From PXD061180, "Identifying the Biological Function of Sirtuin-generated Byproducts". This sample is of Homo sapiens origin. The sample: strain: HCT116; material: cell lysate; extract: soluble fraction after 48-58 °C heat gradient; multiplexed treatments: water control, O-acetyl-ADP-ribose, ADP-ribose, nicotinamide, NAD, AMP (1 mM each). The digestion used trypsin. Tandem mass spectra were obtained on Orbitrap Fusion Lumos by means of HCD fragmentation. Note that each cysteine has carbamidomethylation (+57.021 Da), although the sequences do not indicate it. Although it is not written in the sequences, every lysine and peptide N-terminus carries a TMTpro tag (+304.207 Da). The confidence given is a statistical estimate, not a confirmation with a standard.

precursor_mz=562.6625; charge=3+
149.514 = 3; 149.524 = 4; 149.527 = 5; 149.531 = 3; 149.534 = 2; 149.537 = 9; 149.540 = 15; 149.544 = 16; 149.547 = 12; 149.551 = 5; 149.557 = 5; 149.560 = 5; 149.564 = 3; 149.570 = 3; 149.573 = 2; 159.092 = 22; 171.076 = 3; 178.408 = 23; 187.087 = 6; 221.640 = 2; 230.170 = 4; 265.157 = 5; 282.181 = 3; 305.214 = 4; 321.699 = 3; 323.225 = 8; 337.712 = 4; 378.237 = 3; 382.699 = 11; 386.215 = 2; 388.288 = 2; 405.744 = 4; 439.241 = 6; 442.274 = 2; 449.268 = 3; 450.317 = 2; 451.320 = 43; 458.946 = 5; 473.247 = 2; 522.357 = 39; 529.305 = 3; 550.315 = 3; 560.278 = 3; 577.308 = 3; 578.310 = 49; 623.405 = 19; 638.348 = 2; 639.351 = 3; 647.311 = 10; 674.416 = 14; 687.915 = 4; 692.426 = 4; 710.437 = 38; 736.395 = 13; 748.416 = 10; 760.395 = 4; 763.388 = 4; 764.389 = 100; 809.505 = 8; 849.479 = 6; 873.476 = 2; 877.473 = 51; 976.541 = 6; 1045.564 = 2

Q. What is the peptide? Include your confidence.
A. GSEWLVSTAK
Certainty: confident
Alternative assignments: none in contention

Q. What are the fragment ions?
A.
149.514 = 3 ?; 149.524 = 4 ?; 149.527 = 5 ?; 149.531 = 3 ?; 149.534 = 2 ?; 149.537 = 9 ?; 149.540 = 15 ?; 149.544 = 16 ?; 149.547 = 12 ?; 149.551 = 5 ?; 149.557 = 5 ?; 149.560 = 5 ?; 149.564 = 3 ?; 149.570 = 3 ?; 149.573 = 2 ?; 159.092 = 22 imm. W; 171.076 = 3 ?; 178.408 = 23 ?; 187.087 = 6 ?; 221.640 = 2 ?; 230.170 = 4 ?; 265.157 = 5 ?; 282.181 = 3 ?; 305.214 = 4 cleaved tag; 321.699 = 3 ?; 323.225 = 8 ?; 337.712 = 4 ?; 378.237 = 3 ?; 382.699 = 11 ?; 386.215 = 2 ?; 388.288 = 2 ?; 405.744 = 4 ?; 439.241 = 6 ?; 442.274 = 2 ?; 449.268 = 3 b2; 450.317 = 2 ?; 451.320 = 43 y1; 458.946 = 5 ?; 473.247 = 2 ?; 522.357 = 39 y2; 529.305 = 3 ?; 550.315 = 3 a3; 560.278 = 3 ?; 577.308 = 3 ?; 578.310 = 49 b3; 623.405 = 19 y3; 638.348 = 2 ?; 639.351 = 3 ?; 647.311 = 10 ?; 674.416 = 14 ?; 687.915 = 4 ?; 692.426 = 4 y4-H2O; 710.437 = 38 y4; 736.395 = 13 a4; 748.416 = 10 ?; 760.395 = 4 ?; 763.388 = 4 ?; 764.389 = 100 b4; 809.505 = 8 y5; 849.479 = 6 a5; 873.476 = 2 ?; 877.473 = 51 b5; 976.541 = 6 b6; 1045.564 = 2 b7-H2O

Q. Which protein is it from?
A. Nondiscriminating glutamyl-tRNA synthetase EARS2, mitochondrial (EARS2, Q5JPH6), residues 247 to 256.